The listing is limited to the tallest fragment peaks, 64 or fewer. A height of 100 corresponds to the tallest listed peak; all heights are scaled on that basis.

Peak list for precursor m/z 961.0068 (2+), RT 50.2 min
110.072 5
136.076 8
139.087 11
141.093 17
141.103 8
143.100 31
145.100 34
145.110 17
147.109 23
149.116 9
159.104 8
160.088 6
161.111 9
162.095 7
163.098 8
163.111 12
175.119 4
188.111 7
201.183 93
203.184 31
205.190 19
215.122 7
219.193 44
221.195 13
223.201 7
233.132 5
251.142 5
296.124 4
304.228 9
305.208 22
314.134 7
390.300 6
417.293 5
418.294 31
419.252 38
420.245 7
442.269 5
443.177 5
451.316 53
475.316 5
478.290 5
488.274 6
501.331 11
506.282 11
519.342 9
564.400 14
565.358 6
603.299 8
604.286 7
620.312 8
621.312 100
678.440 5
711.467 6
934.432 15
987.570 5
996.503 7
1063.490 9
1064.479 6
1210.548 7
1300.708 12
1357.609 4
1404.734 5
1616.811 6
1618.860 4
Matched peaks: 451.316: y1 | 564.400: y2 | 711.467: y3 | 987.570: y5 | 1300.708: y8 | 419.252: b1 | 506.282: b2 | 621.312: b3 | 934.432: b6 | 1063.490: b7 | 1210.548: b8 | 1357.609: b9 | 488.274: b2-H2O | 603.299: b3-H2O | 604.286: b3-NH3 | 478.290: a2 | 296.124: int(DPT-H2O) | 314.134: int(DPT) | 443.177: int(PTDE) | 305.208: intact tag
Ranking:
* [iTRAQ8plex]-NSDPTDEFFLK[iTRAQ8plex] (near certain)
Mods: an iTRAQ 8-plex tag on the N-terminus and an iTRAQ 8-plex tag on K11
Calculated monoisotopic mass: 1920.0090 Da
Error: -5.2 ppm
Intensity explained: 37%
Protein match: Collagen alpha-3(VI) chain (COL6A3, P12111)
Residues: 1684-1694
Observed mass: 1919.999 Da
Termini: one end was not made by the enzyme
Order not shown by the fragments: P4-D6

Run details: Taxon: Homo sapiens. Recorded for this sample: material: uterosacral ligament connective tissue. The proteins underwent trypsin digestion. Measured on Q Exactive.